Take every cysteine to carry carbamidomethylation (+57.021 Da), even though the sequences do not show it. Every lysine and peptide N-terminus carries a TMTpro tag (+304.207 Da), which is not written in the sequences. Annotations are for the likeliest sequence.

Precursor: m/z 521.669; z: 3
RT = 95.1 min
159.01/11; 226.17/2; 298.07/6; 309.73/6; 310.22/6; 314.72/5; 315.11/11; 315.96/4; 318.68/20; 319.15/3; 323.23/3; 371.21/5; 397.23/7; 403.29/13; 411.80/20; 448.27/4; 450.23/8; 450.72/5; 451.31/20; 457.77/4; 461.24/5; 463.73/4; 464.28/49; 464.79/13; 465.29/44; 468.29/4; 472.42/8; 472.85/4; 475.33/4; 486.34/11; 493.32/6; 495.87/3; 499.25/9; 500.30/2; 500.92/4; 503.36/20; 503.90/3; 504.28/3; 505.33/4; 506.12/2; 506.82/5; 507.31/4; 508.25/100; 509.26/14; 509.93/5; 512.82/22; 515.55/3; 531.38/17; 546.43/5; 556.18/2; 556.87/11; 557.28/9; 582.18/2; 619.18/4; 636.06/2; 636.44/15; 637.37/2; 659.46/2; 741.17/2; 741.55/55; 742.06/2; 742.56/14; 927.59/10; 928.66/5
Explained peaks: 508.25 y2, 741.55 b4, 464.28 b5^2+, 411.80 y4^2+, 503.36 a2, 318.68 y3^2+, 451.31 y1, 531.38 b2, 636.44 y3, 509.26 y2 isotope, 556.87 b7^2+, 159.01 W immonium, 927.59 b5, 928.66 b5 isotope, 371.21 b4^2+, 468.29 y5^2+, 226.17 y1^2+, 637.37 y3 isotope
Best hit: ILPLWQGK [likely, 65%] / LLPLWQGK [unlikely, 30%]
Observed mass: 1561.985 Da

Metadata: Biological source: Streptomyces formicae. The sample: material: whole-cell biomass; medium: SFM agar; time: 5 days growth. For digestion, trypsin was used. Mass spectrometer Orbitrap Eclipse, fragmentation CID. Fragment m/z values are accurate only to about 0.5.